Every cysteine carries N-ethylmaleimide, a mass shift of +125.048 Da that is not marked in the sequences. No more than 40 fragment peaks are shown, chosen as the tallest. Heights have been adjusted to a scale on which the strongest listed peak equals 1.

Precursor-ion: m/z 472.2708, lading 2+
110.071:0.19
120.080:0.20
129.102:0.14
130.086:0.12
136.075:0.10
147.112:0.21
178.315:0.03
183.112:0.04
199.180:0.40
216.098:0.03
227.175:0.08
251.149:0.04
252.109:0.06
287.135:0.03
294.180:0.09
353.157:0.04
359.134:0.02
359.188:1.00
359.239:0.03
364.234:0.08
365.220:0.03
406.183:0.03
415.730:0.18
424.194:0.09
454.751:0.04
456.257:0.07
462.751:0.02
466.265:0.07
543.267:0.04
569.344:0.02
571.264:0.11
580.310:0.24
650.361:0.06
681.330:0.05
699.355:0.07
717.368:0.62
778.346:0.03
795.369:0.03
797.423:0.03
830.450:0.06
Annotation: {"110.071": "H immonium", "120.080": "F immonium", "129.102": "y(1)-H2O+", "130.086": "y(1)-NH3+", "147.112": "y(1)+", "199.180": "a(2)+", "216.098": "internal NT", "227.175": "b(2)+", "251.149": "internal IH", "252.109": "internal HN", "287.135": "internal NTA", "294.180": "y(2)+", "353.157": "internal HNT", "359.188": "y(6)++", "364.234": "b(3)+", "365.220": "y(3)+", "415.730": "y(7)++", "424.194": "internal HNTA", "466.265": "y(4)+", "580.310": "y(5)+", "650.361": "b(6)+", "699.355": "y(6)-H2O+", "717.368": "y(6)+", "797.423": "b(7)+", "830.450": "y(7)+"}
Possible sequences:
  LIHNTAFK (prob. 0.99)
Modified residues: none
Chemical formula: C44H70N12O11
Intensity explained: 86%
Bonds covered: 7 of 7
Specificity: one end was not made by the enzyme

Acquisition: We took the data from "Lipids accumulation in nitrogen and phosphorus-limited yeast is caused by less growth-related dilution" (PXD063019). Species listed for the study: Yarrowia lipolytica and Rhodotorula toruloides. Experimental condition: strain: IFO0880; material: cells; method: label-free data-dependent acquisition, Orbitrap Fusion Lumos. Peptides were produced with trypsin as the protease. MS2 fragmentation method: HCD.